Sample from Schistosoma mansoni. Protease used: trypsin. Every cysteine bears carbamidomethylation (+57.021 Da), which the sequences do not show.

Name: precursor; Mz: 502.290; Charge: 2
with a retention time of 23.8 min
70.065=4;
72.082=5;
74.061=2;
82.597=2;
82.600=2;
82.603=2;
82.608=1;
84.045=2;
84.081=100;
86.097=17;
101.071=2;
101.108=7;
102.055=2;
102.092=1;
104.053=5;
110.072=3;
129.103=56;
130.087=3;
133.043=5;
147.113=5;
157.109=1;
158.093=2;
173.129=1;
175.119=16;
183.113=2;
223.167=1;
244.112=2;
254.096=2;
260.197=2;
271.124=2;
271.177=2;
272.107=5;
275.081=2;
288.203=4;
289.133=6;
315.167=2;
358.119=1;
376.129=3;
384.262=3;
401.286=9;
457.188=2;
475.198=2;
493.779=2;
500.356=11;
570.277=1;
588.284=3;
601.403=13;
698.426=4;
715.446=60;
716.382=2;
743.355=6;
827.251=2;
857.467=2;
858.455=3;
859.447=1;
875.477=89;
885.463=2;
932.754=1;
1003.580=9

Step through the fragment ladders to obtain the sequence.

Precursor m/z = 502.290, charge = 2+, neutral mass = 1002.565 Da.

The y series goes from the C-terminus, and its starting value is water plus a proton (19.018):
y1 175.119: +156.101 = R
y2 288.203: +113.084 = L/I
y3 401.286: +113.083 = L/I
y4 500.356: +99.070 = V
y5 601.403: +101.047 = T
y6 715.446: +114.043 = N
y7 875.477: +160.031 = C(+57.02)
Interval from the last y ion to the full peptide (MH+): 128.10 = K

The b ladder begins at 1.007 (a proton) and is read from the N-terminus:
b2 289.133: +288.126 = maybe C(+57.02) + K; order not shown
b 716.382: +427.249 = a gap, left open
Step from the final b ion to the whole peptide (MH+ - H2O): 269.18 = maybe L/I + R; order not shown

Peptide match KCNTVLIR; calc. mass 1002.564 Da. The steps do not tell L from I, so the letters chosen there are not shown by the ladders.

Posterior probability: 0.99
Labelled peaks:
imm(K-NH3)	84.081
y7	875.477
y6	715.446
imm(L/I)	86.097
y1	175.119
y5	601.403
y4	500.356
y3	401.286
a1	101.108
b2	289.133
imm(V)	72.082
imm(C(cam))	133.043
b2-NH3	272.107
y6-NH3	698.426
y2	288.203
y7-NH3	858.455
int. CNT	376.129
y3-NH3	384.262
b2-H2O	271.124
int. CN	275.081
y1-NH3	158.093
y7-H2O	857.467
imm(T)	74.061
b6	716.382
y2-NH3	271.177
int. CNTV	475.198
int. NTV	315.167
parent-NH3 2+	493.779
int. CNT-H2O	358.119
y1-H2O	157.109